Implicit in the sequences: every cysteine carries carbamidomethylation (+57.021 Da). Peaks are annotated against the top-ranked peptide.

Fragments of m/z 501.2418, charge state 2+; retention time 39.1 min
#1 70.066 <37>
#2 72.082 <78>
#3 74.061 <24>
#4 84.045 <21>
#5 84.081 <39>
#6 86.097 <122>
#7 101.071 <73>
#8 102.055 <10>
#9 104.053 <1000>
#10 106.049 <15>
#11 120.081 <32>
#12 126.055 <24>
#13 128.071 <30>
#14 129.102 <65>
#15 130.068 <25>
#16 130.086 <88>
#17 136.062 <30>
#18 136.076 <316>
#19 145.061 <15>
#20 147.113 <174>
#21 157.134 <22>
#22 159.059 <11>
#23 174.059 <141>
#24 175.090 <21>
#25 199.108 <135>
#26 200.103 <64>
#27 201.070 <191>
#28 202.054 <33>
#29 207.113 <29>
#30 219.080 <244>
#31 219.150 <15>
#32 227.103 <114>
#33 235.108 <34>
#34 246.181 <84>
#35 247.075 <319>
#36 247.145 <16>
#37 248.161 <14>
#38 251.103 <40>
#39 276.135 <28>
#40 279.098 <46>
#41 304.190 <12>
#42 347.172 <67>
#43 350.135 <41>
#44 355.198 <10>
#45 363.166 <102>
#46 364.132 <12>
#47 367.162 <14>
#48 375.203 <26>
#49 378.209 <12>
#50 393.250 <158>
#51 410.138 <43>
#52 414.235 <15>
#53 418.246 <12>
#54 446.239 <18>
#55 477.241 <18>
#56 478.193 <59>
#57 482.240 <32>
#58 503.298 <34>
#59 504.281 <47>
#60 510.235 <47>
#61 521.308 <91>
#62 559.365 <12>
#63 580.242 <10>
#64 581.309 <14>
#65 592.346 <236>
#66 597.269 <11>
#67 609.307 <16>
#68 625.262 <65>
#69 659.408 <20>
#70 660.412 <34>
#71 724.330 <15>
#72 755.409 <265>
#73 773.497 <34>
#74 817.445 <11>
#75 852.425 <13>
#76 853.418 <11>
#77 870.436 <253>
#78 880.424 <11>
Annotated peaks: y1 +K = 147.113, y2 +V = 246.181, y3 +F = 393.250, y4 +Q = 521.308, y5 +A = 592.346, y6 +Y = 755.409, y6++ = 378.209, y7 +D = 870.436, b2 +MD = 247.075, b3 +Y = 410.138, y1-H2O = 129.102, y1-NH3 = 130.086, y4-H2O = 503.298, y4-NH3 = 504.281, y7-H2O = 852.425, y7-NH3 = 853.418, a2 = 219.080, internal AQ = 200.103, internal YA-CO = 207.113, internal FV-CO = 219.150, internal YA = 235.108, internal FV = 247.145, internal DY-CO = 251.103, internal QF = 276.135, internal DY = 279.098, internal AQF = 347.172, internal DYA = 350.135, internal YAQ = 363.166, internal QFV = 375.203, internal AQFV = 446.239, internal DYAQ = 478.193, internal YAQF = 510.235, imm(V) = 72.082, imm(Q-NH3) = 84.045, imm(K-NH3) = 84.081, imm(Q) = 101.071, imm(M) = 104.053, imm(F) = 120.081, imm(Y) = 136.076
Candidate peptides:
1. MDYAQFVK (confidence 99%)
Modified residues: none | Chemical formula: C46H68N10O13S | Calculated mass: 1000.4688 Da | Error: +0.2 ppm | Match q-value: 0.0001 | Source protein: Glucose-1-phosphate adenylyltransferase (glgC, P52415) | Residues whose order the peaks leave open: none

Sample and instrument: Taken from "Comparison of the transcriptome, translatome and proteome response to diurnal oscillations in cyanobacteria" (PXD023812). The sample was sourced from Synechocystis sp. PCC 6803 substr. GT-I. The sample: strain: PCC 6803 substrain GT-I; material: cells; medium: BG-11; setting: turbidostat photobioreactor, artificial day-night light regime, 7% CO2. Digestion: trypsin. Which instrument and fragmentation? Q Exactive HF and HCD.